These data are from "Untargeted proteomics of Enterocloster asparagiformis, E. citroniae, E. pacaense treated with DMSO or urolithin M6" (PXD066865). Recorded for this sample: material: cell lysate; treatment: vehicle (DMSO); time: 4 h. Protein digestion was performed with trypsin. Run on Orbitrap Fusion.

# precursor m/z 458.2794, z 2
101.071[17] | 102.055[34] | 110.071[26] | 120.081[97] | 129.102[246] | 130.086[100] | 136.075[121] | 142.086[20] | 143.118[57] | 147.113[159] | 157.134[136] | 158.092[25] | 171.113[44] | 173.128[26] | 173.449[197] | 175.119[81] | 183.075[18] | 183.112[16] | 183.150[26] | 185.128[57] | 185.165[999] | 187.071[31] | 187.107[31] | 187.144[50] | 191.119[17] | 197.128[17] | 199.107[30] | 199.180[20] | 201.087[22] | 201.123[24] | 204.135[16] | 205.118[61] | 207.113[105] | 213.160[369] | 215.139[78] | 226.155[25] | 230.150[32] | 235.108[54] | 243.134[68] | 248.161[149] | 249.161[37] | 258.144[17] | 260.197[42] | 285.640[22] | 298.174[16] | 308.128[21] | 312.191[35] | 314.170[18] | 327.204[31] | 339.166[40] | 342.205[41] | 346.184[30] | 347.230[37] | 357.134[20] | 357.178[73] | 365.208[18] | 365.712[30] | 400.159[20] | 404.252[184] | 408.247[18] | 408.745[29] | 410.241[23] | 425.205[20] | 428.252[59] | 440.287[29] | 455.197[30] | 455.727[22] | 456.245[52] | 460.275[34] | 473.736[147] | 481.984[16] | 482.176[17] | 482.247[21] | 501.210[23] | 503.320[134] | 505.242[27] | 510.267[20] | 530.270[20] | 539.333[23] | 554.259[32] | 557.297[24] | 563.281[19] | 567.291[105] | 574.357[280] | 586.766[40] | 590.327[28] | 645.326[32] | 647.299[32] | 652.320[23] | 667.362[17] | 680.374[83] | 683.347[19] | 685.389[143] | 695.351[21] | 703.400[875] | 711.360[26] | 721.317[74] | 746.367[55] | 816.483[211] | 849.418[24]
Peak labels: y_1 (147.113), y_2 (248.161), y_3 (347.230), y_4 (404.252), y_5 (503.320), y_6 (574.357), y_7 (703.400), y_8 (816.483), y_8^2 (408.745), b_2 (213.160), b_3 (342.205), y_1-H2O (129.102), y_1-NH3 (130.086), y_2-H2O (230.150), y_7-H2O (685.389), a_2 (185.165), int AV-CO (143.118), int AV (171.113), int VT-CO (173.128), int EA-H2O (183.075), int VT-H2O (183.112), int EA (201.087), int VT (201.123), int LE-CO (215.139), int LE (243.134), int GVT (258.144), int LEA (314.170), int AVGV (327.204), int EAVG (357.178), Imm-E (102.055)
Assignment: VLEAVGVTK
Confidence in the match: almost certain
Elemental formula: C41H74N10O13
Intensity explained: 61%
Bonds covered: 8 of 8
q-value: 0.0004
Source protein: Indolepyruvate oxidoreductase subunit IorA (iorA, C0CU10)
Observed mass: 914.544 Da
Order taken from the database: none